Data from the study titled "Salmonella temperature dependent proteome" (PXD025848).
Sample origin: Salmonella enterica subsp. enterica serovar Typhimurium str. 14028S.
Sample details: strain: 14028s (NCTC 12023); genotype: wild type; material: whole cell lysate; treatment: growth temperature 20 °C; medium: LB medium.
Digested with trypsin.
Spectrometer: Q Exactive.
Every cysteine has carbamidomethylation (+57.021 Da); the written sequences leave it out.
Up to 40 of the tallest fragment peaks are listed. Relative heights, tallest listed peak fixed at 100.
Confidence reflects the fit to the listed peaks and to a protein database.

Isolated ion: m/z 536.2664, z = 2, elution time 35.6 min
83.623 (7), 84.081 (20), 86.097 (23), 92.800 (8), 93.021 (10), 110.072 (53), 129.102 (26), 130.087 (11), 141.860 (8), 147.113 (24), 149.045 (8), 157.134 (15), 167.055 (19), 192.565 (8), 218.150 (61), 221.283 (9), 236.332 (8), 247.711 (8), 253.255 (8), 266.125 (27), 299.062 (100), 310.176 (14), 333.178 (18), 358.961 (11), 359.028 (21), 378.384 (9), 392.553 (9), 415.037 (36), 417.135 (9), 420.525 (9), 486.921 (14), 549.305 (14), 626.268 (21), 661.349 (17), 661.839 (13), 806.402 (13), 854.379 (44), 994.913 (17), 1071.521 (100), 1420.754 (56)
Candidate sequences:
1) HQCSLIDAK (prob. 99%)
Calculated mass: 1070.5179 Da | Precursor error: +0.3 ppm | Matched intensity: 49% | Observed mass: 1070.518 Da | Order not shown by the fragments: H1-Q2, C3-L5
Identified fragments:
83.623 7 none
84.081 20 immonium K-NH3
86.097 23 immonium L/I
92.800 8 none
93.021 10 none
110.072 53 immonium H
129.102 26 y_1-H2O
130.087 11 y_1-NH3
141.860 8 none
147.113 24 y_1
149.045 8 none
157.134 15 none
167.055 19 none
192.565 8 none
218.150 61 y_2
221.283 9 none
236.332 8 none
247.711 8 none
253.255 8 none
266.125 27 b_2
299.062 100 none
310.176 14 none
333.178 18 y_3
358.961 11 none
359.028 21 none
378.384 9 none
392.553 9 none
415.037 36 none
417.135 9 none
420.525 9 none
486.921 14 none
549.305 14 none
626.268 21 b_5
661.349 17 none
661.839 13 none
806.402 13 y_7
854.379 44 b_7
994.913 17 none
1071.521 100 prec
1420.754 56 none